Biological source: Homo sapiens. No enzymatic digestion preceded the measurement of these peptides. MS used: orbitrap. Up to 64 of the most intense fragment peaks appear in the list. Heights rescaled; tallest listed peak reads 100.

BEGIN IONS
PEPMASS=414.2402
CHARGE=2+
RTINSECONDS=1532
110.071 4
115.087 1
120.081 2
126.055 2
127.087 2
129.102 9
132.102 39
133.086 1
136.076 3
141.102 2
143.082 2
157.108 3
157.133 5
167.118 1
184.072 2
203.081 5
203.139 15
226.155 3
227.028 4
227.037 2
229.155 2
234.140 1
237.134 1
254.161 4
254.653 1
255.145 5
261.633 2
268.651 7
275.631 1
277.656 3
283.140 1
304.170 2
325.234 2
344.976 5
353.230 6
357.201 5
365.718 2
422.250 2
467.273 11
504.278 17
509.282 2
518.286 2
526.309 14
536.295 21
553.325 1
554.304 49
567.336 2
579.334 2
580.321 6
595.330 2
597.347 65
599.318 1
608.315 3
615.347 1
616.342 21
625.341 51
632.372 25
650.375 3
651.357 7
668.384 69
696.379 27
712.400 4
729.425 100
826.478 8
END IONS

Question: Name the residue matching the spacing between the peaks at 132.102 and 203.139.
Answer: Delta = 71.037; match: alanine (A) (residue mass 71.037).

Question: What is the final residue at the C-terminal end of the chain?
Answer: Leucine or isoleucine, symbol L/I.

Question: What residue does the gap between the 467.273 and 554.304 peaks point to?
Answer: A gap of 87.031 fits serine (S), residue mass 87.032.

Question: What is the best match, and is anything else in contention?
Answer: RPVNSAAL
Certainty: high, 99%

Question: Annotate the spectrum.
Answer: 668.384 a_7 | 597.347 a_6 | 625.341 b_6 | 554.304 b_5 | 132.102 y_1 | 696.379 b_7 | 536.295 b_5-18 | 203.139 y_2 | 526.309 a_5 | 467.273 b_4 | 268.651 b_5-18^2 | 353.230 b_3 | 254.161 b_2 | 277.656 b_5^2 | 608.315 b_6-17 | 325.234 a_3 | 304.170 b_6-18^2 | 234.140 b_4^2 | 237.134 b_2-17

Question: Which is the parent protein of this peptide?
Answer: Eukaryotic translation initiation factor 3 subunit I (EIF3I, Q13347), residues 230 to 237.

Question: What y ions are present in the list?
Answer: y1 and y2.